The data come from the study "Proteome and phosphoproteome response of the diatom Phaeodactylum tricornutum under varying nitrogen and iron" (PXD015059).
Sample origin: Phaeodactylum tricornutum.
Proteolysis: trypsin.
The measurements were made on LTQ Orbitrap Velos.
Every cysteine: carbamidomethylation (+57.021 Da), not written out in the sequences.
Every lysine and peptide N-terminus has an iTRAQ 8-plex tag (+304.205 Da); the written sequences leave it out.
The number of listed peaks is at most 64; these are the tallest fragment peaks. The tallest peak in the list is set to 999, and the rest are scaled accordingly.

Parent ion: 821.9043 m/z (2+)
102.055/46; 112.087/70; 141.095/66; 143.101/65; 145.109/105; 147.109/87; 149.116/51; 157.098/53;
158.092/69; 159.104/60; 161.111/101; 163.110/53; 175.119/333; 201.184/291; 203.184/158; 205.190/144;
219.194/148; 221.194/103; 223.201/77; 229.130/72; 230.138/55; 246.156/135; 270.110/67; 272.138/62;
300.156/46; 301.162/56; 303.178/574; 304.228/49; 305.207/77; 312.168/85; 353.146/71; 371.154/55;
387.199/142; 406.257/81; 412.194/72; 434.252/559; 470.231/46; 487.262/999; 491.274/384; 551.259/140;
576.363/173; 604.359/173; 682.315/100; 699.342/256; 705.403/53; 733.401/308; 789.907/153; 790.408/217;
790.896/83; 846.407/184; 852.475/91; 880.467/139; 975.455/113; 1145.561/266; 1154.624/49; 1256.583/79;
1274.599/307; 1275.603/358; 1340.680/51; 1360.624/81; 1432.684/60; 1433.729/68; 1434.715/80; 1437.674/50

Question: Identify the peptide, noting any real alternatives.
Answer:
* EGIEFPDGTM[Oxidation]AR, secure

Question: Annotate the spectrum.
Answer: y1 at 175.12, y2 at 246.16, y5 at 551.26, b1 at 434.25, b2 at 491.27, b3 at 604.36, b4 at 733.40, b5 at 880.47, y1-NH3 at 158.09, y2-NH3 at 229.13, y5-CH4SO at 487.26, y7-CH4SO at 699.34, y8-CH4SO at 846.41, y9-CH4SO at 975.46, y11-CH4SO at 1145.56, a1 at 406.26, a3 at 576.36, a4 at 705.40, a5 at 852.48, parent-CH4SO^2 at 789.91, int(PDG) at 270.11, int(GIE) at 300.16, int(PDGT) at 371.15, immonium E at 102.06, immonium R-NH3 at 112.09, parent-CH4SO^2 isotope at 790.41